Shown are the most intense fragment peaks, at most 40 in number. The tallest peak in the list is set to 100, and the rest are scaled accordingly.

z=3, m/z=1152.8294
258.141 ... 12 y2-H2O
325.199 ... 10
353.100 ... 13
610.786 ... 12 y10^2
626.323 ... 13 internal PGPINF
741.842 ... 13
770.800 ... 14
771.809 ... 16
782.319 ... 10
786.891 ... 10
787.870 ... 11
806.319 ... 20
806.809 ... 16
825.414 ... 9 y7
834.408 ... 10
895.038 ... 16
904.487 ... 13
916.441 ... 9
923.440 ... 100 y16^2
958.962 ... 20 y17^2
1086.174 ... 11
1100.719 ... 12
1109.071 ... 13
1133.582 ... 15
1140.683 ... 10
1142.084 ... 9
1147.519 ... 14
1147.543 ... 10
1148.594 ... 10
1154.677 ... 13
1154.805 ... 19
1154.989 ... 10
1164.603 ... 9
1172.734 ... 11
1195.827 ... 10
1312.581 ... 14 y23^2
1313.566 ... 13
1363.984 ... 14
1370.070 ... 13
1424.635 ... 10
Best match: NPTDEYLDAM[Oxidation]MNEAPGPINFTM[Oxidation]FLTMFGEK (confidence 30%); NPTDEYLDAMM[Oxidation]NEAPGPINFTM[Oxidation]FLTMFGEK (confidence 25%); anything else (confidence 45%)
The doubt is over which residue is modified.
Neutral mass: 3455.466 Da

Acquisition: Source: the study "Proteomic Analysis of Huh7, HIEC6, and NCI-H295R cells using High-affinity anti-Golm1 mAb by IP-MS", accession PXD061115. Organism of origin: Homo sapiens. Recorded for this sample: strain: NCI-H295R; treatment: control IgG pull-down; extract: immunoprecipitation. Proteins were subjected to digestion with trypsin. What were the spectra measured on? Bruker Daltonics timsTOF series.